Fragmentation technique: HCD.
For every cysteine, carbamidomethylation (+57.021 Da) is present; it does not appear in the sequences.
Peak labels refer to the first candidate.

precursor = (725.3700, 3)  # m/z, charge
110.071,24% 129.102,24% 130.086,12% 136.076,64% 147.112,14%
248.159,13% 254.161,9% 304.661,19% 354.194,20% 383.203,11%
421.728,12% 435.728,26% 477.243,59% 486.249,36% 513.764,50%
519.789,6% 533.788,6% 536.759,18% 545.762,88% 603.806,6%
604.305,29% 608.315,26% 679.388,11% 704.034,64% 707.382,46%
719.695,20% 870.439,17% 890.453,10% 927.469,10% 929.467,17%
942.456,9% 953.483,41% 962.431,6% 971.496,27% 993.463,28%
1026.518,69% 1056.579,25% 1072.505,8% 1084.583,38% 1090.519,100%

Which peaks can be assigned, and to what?
147.112 (y1 +K), 248.159 (y2 +T), 993.463 (y8), 1090.519 (y9 +P), 545.762 (y9++), 254.161 (b2 +PR), 383.203 (b3 +E), 608.315 (b5 +PQ), 304.661 (b5++), 707.382 (b6 +V), 354.194 (b6++), 870.439 (b7 +Y), 435.728 (b7++), 971.496 (b8 +T), 486.249 (b8++), 1084.583 (b9 +L), 890.453 (b15++), 129.102 (y1-H2O), 130.086 (y1-NH3), 929.467 (y8-CH4SO), 1026.518 (y9-CH4SO), 1072.505 (y9-H2O), 513.764 (y9-CH4SO++), 536.759 (y9-H2O++), 953.483 (b8-H2O), 477.243 (b8-H2O++), 533.788 (b9-H2O++), 679.388 (a6), 1056.579 (a9), 704.034 (parent-CH4SO+++), 719.695 (parent-NH3+++), 136.076 (imm. Y)

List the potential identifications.
PREPQVYTLPPSREEM[+15.9949]TK
ID confidence: almost certain